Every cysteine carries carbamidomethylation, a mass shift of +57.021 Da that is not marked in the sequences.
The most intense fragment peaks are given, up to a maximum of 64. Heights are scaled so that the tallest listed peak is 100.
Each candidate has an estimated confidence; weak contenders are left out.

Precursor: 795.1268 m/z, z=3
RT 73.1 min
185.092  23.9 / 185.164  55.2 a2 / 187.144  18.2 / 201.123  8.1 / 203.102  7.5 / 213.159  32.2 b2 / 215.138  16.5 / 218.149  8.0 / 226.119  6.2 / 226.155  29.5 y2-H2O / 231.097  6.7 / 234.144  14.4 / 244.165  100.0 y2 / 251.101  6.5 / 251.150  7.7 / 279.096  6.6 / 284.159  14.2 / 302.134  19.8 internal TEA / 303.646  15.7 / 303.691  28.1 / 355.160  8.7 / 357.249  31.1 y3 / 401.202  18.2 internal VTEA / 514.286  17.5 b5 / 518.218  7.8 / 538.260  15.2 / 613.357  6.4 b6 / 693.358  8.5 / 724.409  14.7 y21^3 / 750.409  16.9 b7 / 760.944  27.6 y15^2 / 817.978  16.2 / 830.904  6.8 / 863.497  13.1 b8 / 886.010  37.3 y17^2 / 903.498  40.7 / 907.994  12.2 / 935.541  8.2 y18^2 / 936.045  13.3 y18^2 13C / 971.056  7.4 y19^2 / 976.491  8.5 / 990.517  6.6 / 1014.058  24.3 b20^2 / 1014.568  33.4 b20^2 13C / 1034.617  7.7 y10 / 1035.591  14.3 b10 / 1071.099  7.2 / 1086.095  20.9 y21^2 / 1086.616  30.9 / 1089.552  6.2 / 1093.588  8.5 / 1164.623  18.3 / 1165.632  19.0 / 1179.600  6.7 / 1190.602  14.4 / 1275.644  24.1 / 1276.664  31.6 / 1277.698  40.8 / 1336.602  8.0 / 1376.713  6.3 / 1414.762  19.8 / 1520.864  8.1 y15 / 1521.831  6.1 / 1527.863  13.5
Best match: IVTEAVHIATTGRPGPVVIDLPK
Estimated confidence: 90%
PTMs: none
Calculated monoisotopic mass: 2382.3635 Da
Error: -2.1 ppm
Matched intensity: 49%
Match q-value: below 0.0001
Observed mass: 2382.359 Da

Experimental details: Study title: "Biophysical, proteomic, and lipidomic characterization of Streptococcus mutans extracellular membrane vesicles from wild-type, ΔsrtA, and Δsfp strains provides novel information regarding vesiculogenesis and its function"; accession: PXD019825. This one is from Streptococcus mutans serotype C. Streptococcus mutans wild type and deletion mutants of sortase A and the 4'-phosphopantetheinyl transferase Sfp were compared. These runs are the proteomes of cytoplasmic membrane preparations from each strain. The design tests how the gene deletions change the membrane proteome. Recorded for this sample: material: cytoplasmic membrane; medium: Terleckyj defined medium; genotype: wild type. The digest was prepared with trypsin. The instrument used was Q Exactive HF.